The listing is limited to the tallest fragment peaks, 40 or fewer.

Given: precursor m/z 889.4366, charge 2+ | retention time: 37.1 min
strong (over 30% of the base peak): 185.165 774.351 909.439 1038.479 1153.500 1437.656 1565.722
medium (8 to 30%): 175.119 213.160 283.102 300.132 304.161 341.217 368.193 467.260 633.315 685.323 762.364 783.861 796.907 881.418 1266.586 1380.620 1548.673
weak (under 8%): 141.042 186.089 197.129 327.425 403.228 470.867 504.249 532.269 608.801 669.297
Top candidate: VIQGNLDEFETEVER (very strong, 99%)
PTMs: none | Calculated monoisotopic mass: 1776.8530 Da | Precursor error: +3.2 ppm | Intensity explained: 83% | Bonds covered: 13 of 14 | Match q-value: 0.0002 | Order not fixed by the main ion series: V1-I2
Peak annotations:
* 175.119 = y1
* 185.165 = a2
* 186.089 = QG internal
* 213.160 = b2
* 300.132 = QGN internal
* 304.161 = y2
* 341.217 = b3
* 403.228 = y3
* 532.269 = y4
* 633.315 = y5
* 762.364 = y6
* 774.351 = y13-H2O^2
* 909.439 = y7
* 1038.479 = y8
* 1153.500 = y9
* 1266.586 = y10
* 1380.620 = y11
* 1437.656 = y12
* 1548.673 = y13-NH3
* 1565.722 = y13

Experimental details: Sample species: Arabidopsis thaliana. Proteins were proteolysed with trypsin.